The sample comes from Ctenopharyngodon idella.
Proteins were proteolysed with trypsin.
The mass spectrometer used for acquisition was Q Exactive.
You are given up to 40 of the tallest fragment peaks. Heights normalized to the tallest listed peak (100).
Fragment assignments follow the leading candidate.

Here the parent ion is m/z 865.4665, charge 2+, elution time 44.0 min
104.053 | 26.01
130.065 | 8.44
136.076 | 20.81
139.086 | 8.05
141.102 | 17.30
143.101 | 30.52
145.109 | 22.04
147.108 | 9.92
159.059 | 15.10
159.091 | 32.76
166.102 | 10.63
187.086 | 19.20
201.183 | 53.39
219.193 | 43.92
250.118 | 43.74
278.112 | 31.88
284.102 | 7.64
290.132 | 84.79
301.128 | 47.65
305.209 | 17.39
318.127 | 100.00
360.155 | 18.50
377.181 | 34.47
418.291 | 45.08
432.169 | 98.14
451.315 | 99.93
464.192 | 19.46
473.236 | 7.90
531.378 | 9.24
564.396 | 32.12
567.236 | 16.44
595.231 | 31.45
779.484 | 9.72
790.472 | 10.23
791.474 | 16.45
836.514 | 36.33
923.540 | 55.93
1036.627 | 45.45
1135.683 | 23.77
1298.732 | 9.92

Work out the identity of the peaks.
104.053: M immonium, 136.076: Y immonium, 159.091: W immonium, 250.118: int NY-CO, 278.112: int NY, 290.132: a2, 301.128: int WN, 305.209: cleaved tag, 318.127: b2, 377.181: int NYV, 432.169: b3, 451.315: y1, 464.192: int WNY, 564.396: y2, 567.236: a4, 595.231: b4, 779.484: y4, 836.514: y5, 923.540: y6, 1036.627: y7, 1135.683: y8, 1298.732: y9

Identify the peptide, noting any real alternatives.
- MWNYVLSGSQIK[iTRAQ8plex] - secure

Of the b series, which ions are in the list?
b2, b3 and b4.